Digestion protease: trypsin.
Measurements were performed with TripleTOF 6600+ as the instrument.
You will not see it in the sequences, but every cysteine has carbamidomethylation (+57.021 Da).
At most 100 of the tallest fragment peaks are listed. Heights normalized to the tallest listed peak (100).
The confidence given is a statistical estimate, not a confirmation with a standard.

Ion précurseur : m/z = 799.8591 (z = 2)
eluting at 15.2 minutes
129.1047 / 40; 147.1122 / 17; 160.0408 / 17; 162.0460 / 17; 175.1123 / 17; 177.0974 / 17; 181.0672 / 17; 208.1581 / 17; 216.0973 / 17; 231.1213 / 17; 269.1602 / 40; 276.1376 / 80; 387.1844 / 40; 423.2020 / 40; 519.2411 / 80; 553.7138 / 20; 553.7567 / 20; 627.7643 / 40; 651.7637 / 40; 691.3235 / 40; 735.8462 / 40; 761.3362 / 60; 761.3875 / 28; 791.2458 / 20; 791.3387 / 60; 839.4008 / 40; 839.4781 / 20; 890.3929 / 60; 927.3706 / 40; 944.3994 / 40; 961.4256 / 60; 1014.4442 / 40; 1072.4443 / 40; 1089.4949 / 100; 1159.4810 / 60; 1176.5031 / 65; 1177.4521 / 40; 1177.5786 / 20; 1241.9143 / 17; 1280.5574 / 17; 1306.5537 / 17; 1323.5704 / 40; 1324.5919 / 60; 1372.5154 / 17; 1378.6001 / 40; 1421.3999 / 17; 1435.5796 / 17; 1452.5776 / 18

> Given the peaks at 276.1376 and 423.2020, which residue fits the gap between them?
Observed difference: 147.0644. Matching residue: phenylalanine (F). Residue mass: 147.0684.

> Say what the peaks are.
147.1122 is y1+, 519.2411 is y4+, 761.3362 is y6+, 890.3929 is y7+, 961.4256 is y8+, 1089.4949 is y9+, 1176.5031 is y10+, 276.1376 is b3+, 423.2020 is b4+, 1323.5704 is b12+, 1452.5776 is b13+, 387.1844 is y3-NH3+, 944.3994 is y8-NH3+, 1072.4443 is y9-NH3+, 1159.4810 is y10-NH3+, 691.3235 is b7-H2O+, 1306.5537 is b12-NH3+, 1435.5796 is b13-NH3+, 791.3387 is parent-NH3++, 216.0973 is SQ internal

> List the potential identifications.
GFAFSQAENQDQEK
Certainty: 0.99
Other possibilities: none

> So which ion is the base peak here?
m/z 1089.4949 is labelled y9+, which refers to the last 9 residues (QAENQDQEK), charge 1+.